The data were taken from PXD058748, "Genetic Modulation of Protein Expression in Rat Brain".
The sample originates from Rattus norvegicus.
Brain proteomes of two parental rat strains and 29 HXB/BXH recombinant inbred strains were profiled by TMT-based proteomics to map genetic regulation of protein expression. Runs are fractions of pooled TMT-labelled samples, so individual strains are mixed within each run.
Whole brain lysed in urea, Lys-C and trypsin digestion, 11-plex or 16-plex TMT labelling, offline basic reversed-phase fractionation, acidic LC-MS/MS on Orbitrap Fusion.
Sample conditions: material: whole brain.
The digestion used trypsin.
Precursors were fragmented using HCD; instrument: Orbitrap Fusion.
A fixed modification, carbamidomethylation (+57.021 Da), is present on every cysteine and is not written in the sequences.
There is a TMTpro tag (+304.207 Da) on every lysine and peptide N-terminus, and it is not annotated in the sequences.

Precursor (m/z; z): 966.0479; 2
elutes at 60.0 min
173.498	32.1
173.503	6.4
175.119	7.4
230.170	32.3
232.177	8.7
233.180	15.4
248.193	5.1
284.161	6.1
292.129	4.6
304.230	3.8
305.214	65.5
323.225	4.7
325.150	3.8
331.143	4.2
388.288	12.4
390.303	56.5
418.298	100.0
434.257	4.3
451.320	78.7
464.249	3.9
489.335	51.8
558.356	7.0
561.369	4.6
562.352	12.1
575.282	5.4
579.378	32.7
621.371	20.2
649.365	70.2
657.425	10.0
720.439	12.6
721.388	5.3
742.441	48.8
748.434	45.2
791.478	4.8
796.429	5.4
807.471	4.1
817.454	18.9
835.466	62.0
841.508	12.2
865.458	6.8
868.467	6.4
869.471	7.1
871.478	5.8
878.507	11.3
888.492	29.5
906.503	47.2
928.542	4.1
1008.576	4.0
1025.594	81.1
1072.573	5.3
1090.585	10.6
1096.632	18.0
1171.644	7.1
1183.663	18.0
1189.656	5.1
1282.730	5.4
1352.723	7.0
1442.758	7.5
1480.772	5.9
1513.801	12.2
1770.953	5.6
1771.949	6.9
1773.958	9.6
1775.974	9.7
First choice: IACVSAPSVYQK [0.99]
PTMs: only the fixed ones
Theoretical neutral mass: 1930.0843 Da
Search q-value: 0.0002
Labelled peaks:
173.498	32.1 (?)
173.503	6.4 (?)
175.119	7.4 (?)
230.170	32.3 (?)
232.177	8.7 (?)
233.180	15.4 (?)
248.193	5.1 (?)
284.161	6.1 (int PSV)
292.129	4.6 (int YQ)
304.230	3.8 (?)
305.214	65.5 (cleaved tag)
323.225	4.7 (?)
325.150	3.8 (?)
331.143	4.2 (int ACV)
388.288	12.4 (?)
390.303	56.5 (a1)
418.298	100.0 (b1)
434.257	4.3 (?)
451.320	78.7 (y1)
464.249	3.9 (?)
489.335	51.8 (b2)
558.356	7.0 (?)
561.369	4.6 (y2-H2O)
562.352	12.1 (y2-NH3)
575.282	5.4 (int PSVYQ)
579.378	32.7 (y2)
621.371	20.2 (a3)
649.365	70.2 (b3)
657.425	10.0 (?)
720.439	12.6 (a4)
721.388	5.3 (?)
742.441	48.8 (y3)
748.434	45.2 (b4)
791.478	4.8 (?)
796.429	5.4 (?)
807.471	4.1 (a5)
817.454	18.9 (b5-H2O)
835.466	62.0 (b5)
841.508	12.2 (y4)
865.458	6.8 (?)
868.467	6.4 (?)
869.471	7.1 (?)
871.478	5.8 (?)
878.507	11.3 (a6)
888.492	29.5 (b6-H2O)
906.503	47.2 (b6)
928.542	4.1 (y5)
1008.576	4.0 (y6-NH3)
1025.594	81.1 (y6)
1072.573	5.3 (b8-H2O)
1090.585	10.6 (b8)
1096.632	18.0 (y7)
1171.644	7.1 (b9-H2O)
1183.663	18.0 (y8)
1189.656	5.1 (b9)
1282.730	5.4 (y9)
1352.723	7.0 (b10)
1442.758	7.5 (y10)
1480.772	5.9 (b11)
1513.801	12.2 (y11)
1770.953	5.6 (?)
1771.949	6.9 (?)
1773.958	9.6 (?)
1775.974	9.7 (?)